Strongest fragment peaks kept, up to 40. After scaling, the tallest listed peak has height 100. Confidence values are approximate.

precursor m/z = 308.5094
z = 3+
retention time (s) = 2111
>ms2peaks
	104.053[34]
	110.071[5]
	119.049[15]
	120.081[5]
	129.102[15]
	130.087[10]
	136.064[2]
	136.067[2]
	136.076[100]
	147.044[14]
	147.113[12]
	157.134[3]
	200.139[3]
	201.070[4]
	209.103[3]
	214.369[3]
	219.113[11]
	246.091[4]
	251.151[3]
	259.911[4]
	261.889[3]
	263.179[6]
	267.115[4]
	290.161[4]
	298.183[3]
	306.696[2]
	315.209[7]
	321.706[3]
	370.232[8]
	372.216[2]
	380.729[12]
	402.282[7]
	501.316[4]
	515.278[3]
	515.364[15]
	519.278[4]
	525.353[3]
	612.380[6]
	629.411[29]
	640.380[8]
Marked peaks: y1 = 147.113; y3 = 402.282; y4 = 515.364; y5 = 629.411; y5++ = 315.209; y6++ = 380.729; y1-H2O = 129.102; y1-NH3 = 130.087; y5-NH3 = 612.380; y5-NH3++ = 306.696; y6-NH3++ = 372.216; a2 = 267.115; internal-MN = 246.091; internal-MNIR = 515.278; imm. M = 104.053; imm. Y = 136.076
Likeliest peptide: YMNIRVK
Match probability: 99%
Could also be: none close
Molecular formula: C41H70N12O10S; Calculated monoisotopic mass: 922.5059 Da; Error: +0.6 ppm; Cleavages seen: 5 of 6; Source protein: Fibronectin type III and SPRY domain-containing protein 1 (Fsd1, Q7TPM6); Protein positions: 241-247; Organism: Mus musculus; Residues whose order the peaks leave open: R5-V6

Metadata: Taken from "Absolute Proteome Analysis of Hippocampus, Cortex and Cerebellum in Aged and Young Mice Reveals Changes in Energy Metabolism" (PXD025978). The sample under study is from Mus musculus. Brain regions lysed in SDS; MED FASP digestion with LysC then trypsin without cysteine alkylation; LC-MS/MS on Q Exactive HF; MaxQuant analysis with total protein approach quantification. The sample: strain: C57BL/10J; extract: SDS lysate, MED FASP LysC and trypsin digest. The protease used was trypsin. The fragmentation method was HCD, and the measurements were made on Q Exactive HF.